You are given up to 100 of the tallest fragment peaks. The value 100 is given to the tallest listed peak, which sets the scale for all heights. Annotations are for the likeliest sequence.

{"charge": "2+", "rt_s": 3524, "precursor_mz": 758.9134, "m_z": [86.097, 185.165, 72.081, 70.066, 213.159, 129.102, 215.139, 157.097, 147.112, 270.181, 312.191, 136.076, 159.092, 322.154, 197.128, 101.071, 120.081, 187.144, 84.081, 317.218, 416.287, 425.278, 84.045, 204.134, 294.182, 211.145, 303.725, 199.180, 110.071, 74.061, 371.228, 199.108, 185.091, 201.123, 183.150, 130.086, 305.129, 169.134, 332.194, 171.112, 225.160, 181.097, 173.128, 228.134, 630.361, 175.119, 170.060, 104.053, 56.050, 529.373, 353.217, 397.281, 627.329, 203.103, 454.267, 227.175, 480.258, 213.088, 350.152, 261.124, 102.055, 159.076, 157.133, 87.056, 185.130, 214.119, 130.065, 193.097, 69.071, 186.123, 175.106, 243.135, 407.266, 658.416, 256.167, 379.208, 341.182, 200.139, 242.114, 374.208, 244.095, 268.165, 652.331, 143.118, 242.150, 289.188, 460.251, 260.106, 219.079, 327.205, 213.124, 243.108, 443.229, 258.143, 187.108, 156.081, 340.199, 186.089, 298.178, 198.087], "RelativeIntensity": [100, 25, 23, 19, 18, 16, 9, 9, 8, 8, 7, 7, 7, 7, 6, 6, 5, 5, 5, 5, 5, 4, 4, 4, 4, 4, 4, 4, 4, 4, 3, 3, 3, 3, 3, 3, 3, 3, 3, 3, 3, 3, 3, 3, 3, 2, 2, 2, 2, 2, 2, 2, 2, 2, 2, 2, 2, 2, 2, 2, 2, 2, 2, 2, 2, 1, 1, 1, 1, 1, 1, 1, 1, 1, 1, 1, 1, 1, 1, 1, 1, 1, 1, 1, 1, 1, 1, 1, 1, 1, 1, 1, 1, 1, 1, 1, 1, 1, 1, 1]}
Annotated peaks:
m/z 147.11: y1 +K
m/z 204.13: y2 +G
m/z 332.19: y4 +GA
m/z 460.25: y5 +Q
m/z 630.36: y7 +GL
m/z 211.15: b2 +IP
m/z 312.19: b3 +T
m/z 425.28: b4 +I
m/z 129.10: y1-H2O
m/z 130.09: y1-NH3
m/z 186.12: y2-H2O
m/z 187.11: y2-NH3
m/z 258.14: y3-NH3
m/z 443.23: y5-NH3
m/z 294.18: b3-H2O
m/z 407.27: b4-H2O
m/z 183.15: a2
m/z 397.28: a4
m/z 186.09: internal GAG
m/z 242.15: internal AGL
m/z 260.11: internal MAG
m/z 374.21: internal IIM(+15.99)
m/z 70.07: imm(P)
m/z 74.06: imm(T)
m/z 84.05: imm(Q-NH3)
m/z 84.08: imm(K-NH3)
m/z 86.10: imm(L/I)
m/z 101.07: imm(Q)
m/z 104.05: imm(M)
Interpretation: IPTIIM(+15.99)MAGLQGAGK
Match probability: 60%
Alternative assignments: IPTIIMM(+15.99)AGLQGAGK [40%]
Source protein: Signal recognition particle protein (ffh, A0ABN9YNE9); Species: Fructobacillus tropaeoli; Measured neutral mass: 1515.812 Da

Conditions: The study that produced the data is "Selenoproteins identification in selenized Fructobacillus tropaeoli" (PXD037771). The sample comes from Fructobacillus tropaeoli. Digestion was done with trypsin. MS/MS on Q Exactive HF, fragmentation by HCD.